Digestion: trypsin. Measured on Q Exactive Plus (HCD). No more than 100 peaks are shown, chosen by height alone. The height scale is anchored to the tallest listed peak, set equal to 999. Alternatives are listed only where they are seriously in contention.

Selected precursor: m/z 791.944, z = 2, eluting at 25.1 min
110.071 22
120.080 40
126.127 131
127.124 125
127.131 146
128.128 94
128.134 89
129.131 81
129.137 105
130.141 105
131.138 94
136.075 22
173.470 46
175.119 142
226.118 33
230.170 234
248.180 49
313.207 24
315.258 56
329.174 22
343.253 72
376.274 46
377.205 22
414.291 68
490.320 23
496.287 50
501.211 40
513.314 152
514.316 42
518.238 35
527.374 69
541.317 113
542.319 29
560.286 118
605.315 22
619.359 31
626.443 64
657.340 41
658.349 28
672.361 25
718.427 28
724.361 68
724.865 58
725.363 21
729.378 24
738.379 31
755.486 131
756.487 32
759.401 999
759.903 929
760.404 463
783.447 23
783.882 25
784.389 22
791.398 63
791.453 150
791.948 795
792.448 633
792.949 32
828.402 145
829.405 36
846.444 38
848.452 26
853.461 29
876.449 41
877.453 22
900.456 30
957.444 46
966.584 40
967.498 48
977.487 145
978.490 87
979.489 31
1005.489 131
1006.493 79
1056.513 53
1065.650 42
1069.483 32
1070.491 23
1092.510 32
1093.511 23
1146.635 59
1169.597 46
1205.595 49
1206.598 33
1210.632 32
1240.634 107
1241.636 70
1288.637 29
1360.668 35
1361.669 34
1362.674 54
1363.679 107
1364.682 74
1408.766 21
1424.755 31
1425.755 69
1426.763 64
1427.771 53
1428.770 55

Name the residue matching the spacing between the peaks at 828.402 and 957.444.
The interval measures 129.042 and matches glutamate (E), residue mass 129.043.

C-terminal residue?
Arginine, R.

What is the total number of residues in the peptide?
12 residues long.

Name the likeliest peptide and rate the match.
  (tmt)-IALVEPNVPMDR, firm

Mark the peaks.
126.127 reporter
127.124 reporter
127.131 reporter
128.128 reporter
128.134 reporter
129.131 reporter
129.137 reporter
130.141 reporter
131.138 reporter
175.119 y1
230.170 intact tag
315.258 a1
343.253 b1
414.291 b2
501.211 y4-NH3
518.238 y4
527.374 b3
626.443 b4
755.486 b5
756.487 b5 M+1
791.948 precursor++
792.448 precursor++ M+1
792.949 precursor++ M+2
828.402 y7
829.405 y7 M+1
957.444 y8
966.584 b7
1056.513 y9
1065.650 b8
1169.597 y10
1240.634 y11
1241.636 y11 M+1
1408.766 b11